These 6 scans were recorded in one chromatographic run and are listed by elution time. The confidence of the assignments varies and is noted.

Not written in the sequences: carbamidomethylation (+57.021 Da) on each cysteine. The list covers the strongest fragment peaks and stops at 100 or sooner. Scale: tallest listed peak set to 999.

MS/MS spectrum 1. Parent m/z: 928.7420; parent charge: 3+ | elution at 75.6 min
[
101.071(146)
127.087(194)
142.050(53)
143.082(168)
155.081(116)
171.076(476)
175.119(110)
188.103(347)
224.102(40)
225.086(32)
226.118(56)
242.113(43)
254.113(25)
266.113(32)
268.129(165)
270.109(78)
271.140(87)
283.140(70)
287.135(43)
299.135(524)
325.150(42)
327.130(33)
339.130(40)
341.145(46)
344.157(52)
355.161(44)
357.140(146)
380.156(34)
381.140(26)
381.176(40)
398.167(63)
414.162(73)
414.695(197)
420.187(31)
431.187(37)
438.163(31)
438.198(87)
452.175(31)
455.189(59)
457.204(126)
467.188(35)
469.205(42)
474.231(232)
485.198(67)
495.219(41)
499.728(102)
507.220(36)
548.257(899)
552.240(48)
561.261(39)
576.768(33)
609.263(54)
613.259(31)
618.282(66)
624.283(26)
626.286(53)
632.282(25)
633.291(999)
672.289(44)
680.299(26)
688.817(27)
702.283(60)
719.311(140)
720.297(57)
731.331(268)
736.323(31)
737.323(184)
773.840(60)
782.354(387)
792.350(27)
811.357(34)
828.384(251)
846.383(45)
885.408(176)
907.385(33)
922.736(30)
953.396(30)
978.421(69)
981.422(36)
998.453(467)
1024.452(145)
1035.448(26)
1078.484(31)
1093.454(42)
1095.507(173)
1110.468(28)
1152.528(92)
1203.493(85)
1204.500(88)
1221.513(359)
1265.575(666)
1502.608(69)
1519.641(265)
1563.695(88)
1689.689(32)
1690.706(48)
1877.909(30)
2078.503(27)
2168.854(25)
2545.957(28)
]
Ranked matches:
1. GPQGPDGQP[Oxidation]GADGAP[Oxidation]GQP[Oxidation]GPP[Oxidation]GPP[Oxidation]GSP[Oxidation]GER	medium, 70%
Peaks accounted for:
m/z 175.119: y1
m/z 474.231: y4
m/z 561.261: y5
m/z 618.282: y6
m/z 731.331: y7
m/z 828.384: y8
m/z 414.695: y8 2+
m/z 885.408: y9
m/z 998.453: y10
m/z 499.728: y10 2+
m/z 1095.507: y11
m/z 548.257: y11 2+
m/z 1152.528: y12
m/z 576.768: y12 2+
m/z 1265.575: y13
m/z 633.291: y13 2+
m/z 1563.695: y16
m/z 782.354: y16 2+
m/z 846.383: y18 2+
m/z 1024.452: y22 2+
m/z 155.081: b2
m/z 283.140: b3
m/z 552.240: b6
m/z 609.263: b7
m/z 737.323: b8
m/z 907.385: b10
m/z 978.421: b11
m/z 1093.454: b12
m/z 1221.513: b14
m/z 1519.641: b17
m/z 287.135: y2-NH3
m/z 344.157: y3-NH3
m/z 457.204: y4-NH3
m/z 811.357: y8-NH3
m/z 981.422: y10-NH3
m/z 1078.484: y11-NH3
m/z 624.283: y13-H2O 2+
m/z 773.840: y16-NH3 2+
m/z 266.113: b3-NH3
m/z 420.187: b5-NH3
m/z 719.311: b8-H2O
m/z 720.297: b8-NH3
m/z 1203.493: b14-H2O
m/z 1502.608: b17-NH3
m/z 127.087: a2
m/z 922.736: precursor-H2O 3+
m/z 143.082: P[Oxidation]G-CO internal
m/z 171.076: P[Oxidation]G internal
m/z 226.118: PQ internal
m/z 242.113: QP[Oxidation] internal
m/z 268.129: P[Oxidation]GP internal
m/z 270.109: GPD internal
m/z 299.135: GQP[Oxidation] internal
m/z 325.150: GPP[Oxidation]G internal
m/z 327.130: GPDG internal
m/z 355.161: PP[Oxidation]GS internal
m/z 357.140: P[Oxidation]GAD internal
m/z 381.176: P[Oxidation]GPP[Oxidation] internal
m/z 398.167: QGPD internal
m/z 414.162: DGQP[Oxidation] internal
m/z 438.198: P[Oxidation]GPP[Oxidation]G internal
m/z 469.205: P[Oxidation]GQP[Oxidation]G internal
m/z 485.198: P[Oxidation]GADGA internal
m/z 495.219: PQGPD internal
m/z 101.071: immonium Q
m/z 1204.500: b14-H2O isotope

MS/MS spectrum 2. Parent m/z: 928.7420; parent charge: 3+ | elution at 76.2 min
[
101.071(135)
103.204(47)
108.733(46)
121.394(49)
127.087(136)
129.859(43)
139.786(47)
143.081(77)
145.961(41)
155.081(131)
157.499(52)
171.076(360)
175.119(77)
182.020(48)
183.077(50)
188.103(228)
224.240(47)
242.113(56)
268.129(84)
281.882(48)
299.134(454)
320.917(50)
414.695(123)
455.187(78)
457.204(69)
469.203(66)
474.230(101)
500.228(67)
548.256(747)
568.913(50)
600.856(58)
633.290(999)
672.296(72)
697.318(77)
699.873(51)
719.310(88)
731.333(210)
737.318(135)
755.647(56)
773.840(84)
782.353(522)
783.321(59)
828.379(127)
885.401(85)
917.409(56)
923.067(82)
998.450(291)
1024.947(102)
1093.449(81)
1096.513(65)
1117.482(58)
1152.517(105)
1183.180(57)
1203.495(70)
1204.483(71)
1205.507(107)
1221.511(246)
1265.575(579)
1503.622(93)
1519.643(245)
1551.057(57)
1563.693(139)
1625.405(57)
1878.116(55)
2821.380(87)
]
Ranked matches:
1. GPQGPDGQP[Oxidation]GADGAP[Oxidation]GQP[Oxidation]GPP[Oxidation]GPP[Oxidation]GSP[Oxidation]GER	low, 40%
Peaks accounted for:
m/z 175.119: y1
m/z 474.230: y4
m/z 731.333: y7
m/z 828.379: y8
m/z 414.695: y8 2+
m/z 885.401: y9
m/z 998.450: y10
m/z 548.256: y11 2+
m/z 1152.517: y12
m/z 1265.575: y13
m/z 633.290: y13 2+
m/z 697.318: y14 2+
m/z 1563.693: y16
m/z 782.353: y16 2+
m/z 155.081: b2
m/z 737.318: b8
m/z 1093.449: b12
m/z 1221.511: b14
m/z 1519.643: b17
m/z 457.204: y4-NH3
m/z 773.840: y16-NH3 2+
m/z 719.310: b8-H2O
m/z 1203.495: b14-H2O
m/z 1204.483: b14-NH3
m/z 127.087: a2
m/z 923.067: precursor-NH3 3+
m/z 143.081: P[Oxidation]G-CO internal
m/z 171.076: P[Oxidation]G internal
m/z 242.113: QP[Oxidation] internal
m/z 268.129: P[Oxidation]GP internal
m/z 299.134: GQP[Oxidation] internal
m/z 469.203: P[Oxidation]GQP[Oxidation]G internal
m/z 101.071: immonium Q

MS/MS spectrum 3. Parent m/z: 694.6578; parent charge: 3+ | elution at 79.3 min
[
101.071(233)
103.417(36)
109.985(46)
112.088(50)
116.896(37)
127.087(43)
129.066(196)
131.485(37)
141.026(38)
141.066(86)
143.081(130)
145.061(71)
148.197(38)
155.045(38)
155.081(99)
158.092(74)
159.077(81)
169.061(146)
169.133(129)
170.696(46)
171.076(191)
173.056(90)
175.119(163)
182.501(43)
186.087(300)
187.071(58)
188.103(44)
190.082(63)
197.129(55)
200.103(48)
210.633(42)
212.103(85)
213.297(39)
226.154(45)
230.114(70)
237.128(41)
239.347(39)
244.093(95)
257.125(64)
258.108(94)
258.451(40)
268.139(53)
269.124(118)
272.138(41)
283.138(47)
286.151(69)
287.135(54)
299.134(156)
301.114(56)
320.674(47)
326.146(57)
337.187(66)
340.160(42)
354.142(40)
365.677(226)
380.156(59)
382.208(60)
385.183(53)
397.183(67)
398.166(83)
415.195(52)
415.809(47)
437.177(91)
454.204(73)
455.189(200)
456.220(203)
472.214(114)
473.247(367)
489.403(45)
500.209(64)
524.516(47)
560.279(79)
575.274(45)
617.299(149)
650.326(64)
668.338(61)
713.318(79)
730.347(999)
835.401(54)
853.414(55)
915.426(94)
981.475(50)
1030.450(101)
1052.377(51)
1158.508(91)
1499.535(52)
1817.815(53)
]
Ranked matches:
1. QGTQGPVGQAGADGQP[Oxidation]GSP[Oxidation]GQR	medium, 75%
Peaks accounted for:
m/z 175.119: y1
m/z 473.247: y4
m/z 237.128: y4 2+
m/z 560.279: y5
m/z 617.299: y6
m/z 730.347: y7
m/z 365.677: y7 2+
m/z 915.426: y9
m/z 1030.450: y10
m/z 1158.508: y12
m/z 186.087: b2
m/z 287.135: b3
m/z 415.195: b4
m/z 472.214: b5
m/z 668.338: b7
m/z 853.414: b9
m/z 981.475: b11
m/z 286.151: y2-NH3
m/z 456.220: y4-NH3
m/z 713.318: y7-NH3
m/z 169.061: b2-NH3
m/z 269.124: b3-H2O
m/z 397.183: b4-H2O
m/z 398.166: b4-NH3
m/z 454.204: b5-H2O
m/z 455.189: b5-NH3
m/z 650.326: b7-H2O
m/z 835.401: b9-H2O
m/z 101.071: a1
m/z 158.092: a2
m/z 127.087: GP-CO internal
m/z 129.066: AG internal
m/z 141.066: GT-H2O internal
m/z 143.081: P[Oxidation]G-CO internal
m/z 145.061: GS internal
m/z 155.081: GP internal
m/z 159.077: GT internal
m/z 169.133: PV-CO internal
m/z 171.076: P[Oxidation]G internal
m/z 173.056: DG internal
m/z 187.071: AD internal
m/z 197.129: PV internal
m/z 200.103: QA internal
m/z 212.103: TQ-H2O internal
m/z 230.114: TQ internal
m/z 244.093: GAD internal
m/z 257.125: GQA internal
m/z 258.108: P[Oxidation]GS internal
m/z 283.138: QGP internal
m/z 299.134: GQP[Oxidation] internal
m/z 301.114: DGQ internal
m/z 382.208: QGPV internal
m/z 112.088: immonium R-NH3

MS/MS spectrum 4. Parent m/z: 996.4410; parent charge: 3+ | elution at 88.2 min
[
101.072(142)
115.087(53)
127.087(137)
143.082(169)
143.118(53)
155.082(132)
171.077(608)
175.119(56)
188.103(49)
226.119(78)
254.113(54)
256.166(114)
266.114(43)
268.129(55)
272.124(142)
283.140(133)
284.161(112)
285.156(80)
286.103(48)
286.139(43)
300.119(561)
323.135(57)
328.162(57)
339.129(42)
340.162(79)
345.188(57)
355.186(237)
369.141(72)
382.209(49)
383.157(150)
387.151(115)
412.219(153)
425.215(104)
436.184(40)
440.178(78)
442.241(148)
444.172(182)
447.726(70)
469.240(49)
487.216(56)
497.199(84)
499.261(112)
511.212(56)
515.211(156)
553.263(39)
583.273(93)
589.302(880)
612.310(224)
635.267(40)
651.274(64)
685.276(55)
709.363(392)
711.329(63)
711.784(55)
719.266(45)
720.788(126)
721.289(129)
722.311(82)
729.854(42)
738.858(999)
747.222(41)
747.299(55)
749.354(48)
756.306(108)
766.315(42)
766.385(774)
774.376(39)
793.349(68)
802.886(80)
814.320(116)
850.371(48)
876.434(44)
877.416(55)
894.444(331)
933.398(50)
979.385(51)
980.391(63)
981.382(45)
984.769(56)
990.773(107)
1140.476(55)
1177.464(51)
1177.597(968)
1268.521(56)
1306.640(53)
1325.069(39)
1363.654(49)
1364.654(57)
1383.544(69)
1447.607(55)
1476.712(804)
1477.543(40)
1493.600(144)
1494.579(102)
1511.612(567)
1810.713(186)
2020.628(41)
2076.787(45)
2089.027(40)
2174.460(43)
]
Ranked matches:
1. GPQGPP[Oxidation]GDAGM[Oxidation]P[Oxidation]GTDGAP[Oxidation]GEP[Oxidation]GIQGPP[Oxidation]GPP[Oxidation]GR	low, 60%
2. GPQGP[Oxidation]PGDAGM[Oxidation]P[Oxidation]GTDGAP[Oxidation]GEP[Oxidation]GIQGPP[Oxidation]GPP[Oxidation]GR	very low, 15%
Same sequence; the site is what is uncertain.
Peaks accounted for for the first candidate:
m/z 175.119: y1
m/z 345.188: y3
m/z 442.241: y4
m/z 499.261: y5
m/z 612.310: y6
m/z 709.363: y7
m/z 355.186: y7 2+
m/z 766.385: y8
m/z 894.444: y9
m/z 447.726: y9 2+
m/z 1177.597: y12
m/z 589.302: y12 2+
m/z 1306.640: y13
m/z 1363.654: y14
m/z 1476.712: y15
m/z 738.858: y15 2+
m/z 774.376: y16 2+
m/z 802.886: y17 2+
m/z 155.082: b2
m/z 283.140: b3
m/z 340.162: b4
m/z 722.311: b8
m/z 793.349: b9
m/z 850.371: b10
m/z 1268.521: b14
m/z 1383.544: b15
m/z 1511.612: b17
m/z 1810.713: b20
m/z 328.162: y3-NH3
m/z 425.215: y4-NH3
m/z 749.354: y8-NH3
m/z 877.416: y9-NH3
m/z 729.854: y15-H2O 2+
m/z 266.114: b3-NH3
m/z 323.135: b4-NH3
m/z 1447.607: b17-CH4SO
m/z 1493.600: b17-H2O
m/z 1494.579: b17-NH3
m/z 127.087: a2
m/z 990.773: precursor-NH3 3+
m/z 143.082: P[Oxidation]G-CO internal
m/z 171.077: P[Oxidation]G internal
m/z 226.119: PQ internal
m/z 254.113: P[Oxidation]GT-H2O internal
m/z 268.129: GPP[Oxidation] internal
m/z 272.124: P[Oxidation]GT internal
m/z 284.161: P[Oxidation]GI internal
m/z 286.103: P[Oxidation]GD internal
m/z 300.119: P[Oxidation]GE internal
m/z 383.157: PP[Oxidation]GD internal
m/z 387.151: P[Oxidation]GTD internal
m/z 412.219: P[Oxidation]GIQ internal
m/z 444.172: P[Oxidation]GTDG internal
m/z 469.240: P[Oxidation]GIQG internal
m/z 511.212: PP[Oxidation]GDAG internal
m/z 515.211: P[Oxidation]GTDGA internal
m/z 583.273: P[Oxidation]GEP[Oxidation]GI internal
m/z 101.072: immonium Q
m/z 1364.654: y14 isotope

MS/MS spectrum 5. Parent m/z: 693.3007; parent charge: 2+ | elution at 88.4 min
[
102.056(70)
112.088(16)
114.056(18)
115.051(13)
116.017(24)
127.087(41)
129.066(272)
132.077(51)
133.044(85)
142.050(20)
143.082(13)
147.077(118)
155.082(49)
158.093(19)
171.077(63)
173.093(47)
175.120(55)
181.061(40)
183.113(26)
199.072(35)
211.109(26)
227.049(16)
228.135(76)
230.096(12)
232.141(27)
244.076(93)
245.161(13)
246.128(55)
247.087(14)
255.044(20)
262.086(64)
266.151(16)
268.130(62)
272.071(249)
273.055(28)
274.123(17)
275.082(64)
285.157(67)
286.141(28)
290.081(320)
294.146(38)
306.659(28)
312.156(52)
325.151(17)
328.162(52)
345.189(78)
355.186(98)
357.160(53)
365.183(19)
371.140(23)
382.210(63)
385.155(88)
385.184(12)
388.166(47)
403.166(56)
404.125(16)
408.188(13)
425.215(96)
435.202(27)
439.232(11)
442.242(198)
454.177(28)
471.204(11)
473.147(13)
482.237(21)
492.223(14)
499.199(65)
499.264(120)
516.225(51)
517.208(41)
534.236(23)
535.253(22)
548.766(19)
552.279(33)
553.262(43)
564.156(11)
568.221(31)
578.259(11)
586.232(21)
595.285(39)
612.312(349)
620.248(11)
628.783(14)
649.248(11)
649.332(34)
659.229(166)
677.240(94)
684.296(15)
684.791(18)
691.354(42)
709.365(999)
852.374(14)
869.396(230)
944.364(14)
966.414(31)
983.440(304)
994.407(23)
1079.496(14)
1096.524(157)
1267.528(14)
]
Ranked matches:
1. ECINCPP[Oxidation]GPP[Oxidation]GR	medium, 75%
Peaks accounted for:
m/z 175.120: y1
m/z 232.141: y2
m/z 345.189: y3
m/z 442.242: y4
m/z 499.264: y5
m/z 612.312: y6
m/z 306.659: y6 2+
m/z 709.365: y7
m/z 355.186: y7 2+
m/z 869.396: y8
m/z 435.202: y8 2+
m/z 983.440: y9
m/z 492.223: y9 2+
m/z 1096.524: y10
m/z 548.766: y10 2+
m/z 628.783: y11 2+
m/z 290.081: b2
m/z 403.166: b3
m/z 517.208: b4
m/z 677.240: b5
m/z 944.364: b8
m/z 158.093: y1-NH3
m/z 328.162: y3-NH3
m/z 425.215: y4-NH3
m/z 482.237: y5-NH3
m/z 595.285: y6-NH3
m/z 852.374: y8-NH3
m/z 966.414: y9-NH3
m/z 1079.496: y10-NH3
m/z 272.071: b2-H2O
m/z 385.155: b3-H2O
m/z 499.199: b4-H2O
m/z 659.229: b5-H2O
m/z 102.056: a1
m/z 262.086: a2
m/z 649.248: a5
m/z 684.296: precursor-H2O 2+
m/z 684.791: precursor-NH3 2+
m/z 127.087: GP-CO internal
m/z 143.082: P[Oxidation]G-CO internal
m/z 155.082: GP internal
m/z 171.077: P[Oxidation]G internal
m/z 183.113: PP[Oxidation]-CO internal
m/z 211.109: PP[Oxidation] internal
m/z 228.135: IN internal
m/z 246.128: CI-CO internal
m/z 247.087: NC-CO internal
m/z 268.130: PP[Oxidation]G internal
m/z 274.123: CI internal
m/z 275.082: NC internal
m/z 325.151: GPP[Oxidation]G internal
m/z 365.183: PP[Oxidation]GP internal
m/z 371.140: CPP[Oxidation] internal
m/z 388.166: CIN internal
m/z 535.253: PP[Oxidation]GPP[Oxidation]G internal
m/z 112.088: immonium R-NH3
m/z 133.044: immonium C(cam)

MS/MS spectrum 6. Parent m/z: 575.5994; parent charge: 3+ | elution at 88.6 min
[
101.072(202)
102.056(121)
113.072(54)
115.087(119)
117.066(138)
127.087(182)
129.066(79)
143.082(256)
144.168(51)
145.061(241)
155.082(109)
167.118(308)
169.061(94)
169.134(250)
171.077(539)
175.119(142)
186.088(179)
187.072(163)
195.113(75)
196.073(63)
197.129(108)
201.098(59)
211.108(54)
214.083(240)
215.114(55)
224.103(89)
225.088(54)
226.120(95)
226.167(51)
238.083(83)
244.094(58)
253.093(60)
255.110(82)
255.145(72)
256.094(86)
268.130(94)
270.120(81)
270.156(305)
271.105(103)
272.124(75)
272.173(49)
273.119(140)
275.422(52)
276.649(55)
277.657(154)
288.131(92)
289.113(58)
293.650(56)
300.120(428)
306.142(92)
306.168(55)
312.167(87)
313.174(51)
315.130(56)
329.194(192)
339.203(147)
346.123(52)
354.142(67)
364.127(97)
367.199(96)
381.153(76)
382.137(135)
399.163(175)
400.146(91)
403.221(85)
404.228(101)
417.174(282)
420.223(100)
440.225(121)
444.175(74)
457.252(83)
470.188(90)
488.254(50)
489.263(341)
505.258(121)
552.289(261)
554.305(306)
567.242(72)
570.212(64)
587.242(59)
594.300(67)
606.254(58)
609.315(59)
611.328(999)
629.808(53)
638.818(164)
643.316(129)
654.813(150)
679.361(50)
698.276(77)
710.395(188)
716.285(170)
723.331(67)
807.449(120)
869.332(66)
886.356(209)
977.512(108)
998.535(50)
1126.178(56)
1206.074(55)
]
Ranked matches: no confident match

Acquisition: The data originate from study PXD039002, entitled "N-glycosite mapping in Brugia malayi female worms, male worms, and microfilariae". In terms of species, the sample is from Brugia malayi. Worm lysis in SDS/DTT, FASP trypsin digestion, optional Fbs1-GYR N-glycopeptide enrichment, PNGase F deglycosylation in 18O water; nanoLC C18 (Aurora 25 cm) 180 min gradient, Q Exactive, top-10 stepped-energy HCD, technical triplicates. Experimental condition: material: whole worms; time: adult male; treatment: PNGase F deglycosylation in 18O water; extract: total tryptic peptides (no enrichment). The proteins underwent trypsin digestion. Analysis was carried out on Q Exactive.